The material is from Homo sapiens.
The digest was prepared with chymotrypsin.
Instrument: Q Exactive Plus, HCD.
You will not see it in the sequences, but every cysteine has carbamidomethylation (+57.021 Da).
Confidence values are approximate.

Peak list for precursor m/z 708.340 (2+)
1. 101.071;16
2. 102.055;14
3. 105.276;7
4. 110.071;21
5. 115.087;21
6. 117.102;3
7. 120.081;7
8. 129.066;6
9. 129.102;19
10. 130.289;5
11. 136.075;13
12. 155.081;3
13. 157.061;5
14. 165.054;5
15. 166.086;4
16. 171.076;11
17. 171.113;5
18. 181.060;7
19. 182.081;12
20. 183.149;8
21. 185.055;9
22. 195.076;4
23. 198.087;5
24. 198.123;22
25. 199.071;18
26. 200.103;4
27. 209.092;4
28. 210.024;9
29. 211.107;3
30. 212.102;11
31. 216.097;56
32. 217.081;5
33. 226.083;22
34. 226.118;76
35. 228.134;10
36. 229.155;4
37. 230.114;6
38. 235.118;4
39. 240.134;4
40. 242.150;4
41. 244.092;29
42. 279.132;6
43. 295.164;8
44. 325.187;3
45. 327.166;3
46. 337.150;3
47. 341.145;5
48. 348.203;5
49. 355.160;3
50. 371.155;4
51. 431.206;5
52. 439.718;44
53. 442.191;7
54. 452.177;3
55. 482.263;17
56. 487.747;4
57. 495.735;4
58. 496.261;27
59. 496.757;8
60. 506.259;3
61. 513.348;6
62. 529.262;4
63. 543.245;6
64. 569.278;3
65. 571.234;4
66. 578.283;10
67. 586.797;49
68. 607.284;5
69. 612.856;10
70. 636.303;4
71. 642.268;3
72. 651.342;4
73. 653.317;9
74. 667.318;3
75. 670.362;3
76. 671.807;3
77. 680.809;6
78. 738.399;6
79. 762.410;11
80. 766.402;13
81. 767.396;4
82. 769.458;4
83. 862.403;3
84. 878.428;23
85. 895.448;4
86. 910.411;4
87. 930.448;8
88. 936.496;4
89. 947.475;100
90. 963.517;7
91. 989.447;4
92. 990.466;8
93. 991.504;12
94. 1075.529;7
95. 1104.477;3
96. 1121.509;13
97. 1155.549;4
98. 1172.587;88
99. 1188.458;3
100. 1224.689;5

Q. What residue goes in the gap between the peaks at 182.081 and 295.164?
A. That is a gap of 113.083, so it matches leucine or isoleucine (L/I) (residue mass 113.084).

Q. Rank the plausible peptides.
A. NEPQPRMGPNIY (99%)

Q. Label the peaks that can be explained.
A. Q immonium 101.071, E immonium 102.055, Y immonium 136.075, y1 182.081, a2 216.097, b2-H2O 226.083, b2 244.092, y2 295.164, internal-PNI 325.187, internal-EPQ-H2O 337.150, b3 341.145, internal-EPQ 355.160, b4-NH3 452.177, y4 506.259, y10-NH3 2+ 578.283, y10 2+ 586.797, internal-PRMGPN 653.317, b8 910.411, y8-NH3 930.448, y8 947.475, y9 1075.529, b10-NH3 1104.477, b10 1121.509, y10-NH3 1155.549, y10 1172.587

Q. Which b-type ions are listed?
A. b2, b3, b8 and b10.